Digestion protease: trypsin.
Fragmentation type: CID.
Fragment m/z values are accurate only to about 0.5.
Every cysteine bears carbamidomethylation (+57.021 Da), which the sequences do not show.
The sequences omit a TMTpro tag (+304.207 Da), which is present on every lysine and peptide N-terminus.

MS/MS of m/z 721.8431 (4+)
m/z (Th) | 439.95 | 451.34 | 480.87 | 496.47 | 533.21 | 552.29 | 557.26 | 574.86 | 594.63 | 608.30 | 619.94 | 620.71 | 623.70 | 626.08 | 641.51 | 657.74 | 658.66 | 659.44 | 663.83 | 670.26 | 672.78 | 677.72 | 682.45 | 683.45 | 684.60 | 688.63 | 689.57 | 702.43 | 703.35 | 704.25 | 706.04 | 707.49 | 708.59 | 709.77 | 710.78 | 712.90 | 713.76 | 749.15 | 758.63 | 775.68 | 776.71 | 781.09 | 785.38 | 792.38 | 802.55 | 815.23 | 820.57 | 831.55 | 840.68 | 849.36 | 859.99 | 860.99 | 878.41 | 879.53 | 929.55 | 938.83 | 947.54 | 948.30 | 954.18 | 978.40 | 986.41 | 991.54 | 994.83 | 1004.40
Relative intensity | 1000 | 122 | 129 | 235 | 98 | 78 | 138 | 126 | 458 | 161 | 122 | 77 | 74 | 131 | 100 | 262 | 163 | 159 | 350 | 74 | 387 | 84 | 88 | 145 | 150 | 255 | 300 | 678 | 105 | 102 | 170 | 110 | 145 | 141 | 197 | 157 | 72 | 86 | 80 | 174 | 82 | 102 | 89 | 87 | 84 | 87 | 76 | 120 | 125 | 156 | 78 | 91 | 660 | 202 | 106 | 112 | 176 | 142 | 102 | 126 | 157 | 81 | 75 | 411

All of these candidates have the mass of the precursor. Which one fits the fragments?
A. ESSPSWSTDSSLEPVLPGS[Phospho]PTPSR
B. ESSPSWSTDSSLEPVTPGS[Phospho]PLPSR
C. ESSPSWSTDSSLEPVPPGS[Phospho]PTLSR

Option A: ESSPSWSTDSSLEPVLPGS[Phospho]PTPSR. Matched fragment ions of the b and y series: 15 for A, 11 for B and 11 for C.

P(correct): 95%
Matched peaks:
| m/z | ion |
|---|---|
| 439.95 | y8++ |
| 557.26 | y5 |
| 594.63 | y11++ |
| 608.30 | b3 |
| 683.45 | y7-H3PO4 |
| 792.38 | b5 |
| 802.55 | y15++ |
| 849.36 | b13++ |
| 859.99 | y16++ |
| 878.41 | y8 |
| 879.53 | y8 isotope |
| 947.54 | b15++ |
| 954.18 | y18++ |
| 978.40 | b6 |
| 991.54 | y9 |
| 1004.40 | b16++ |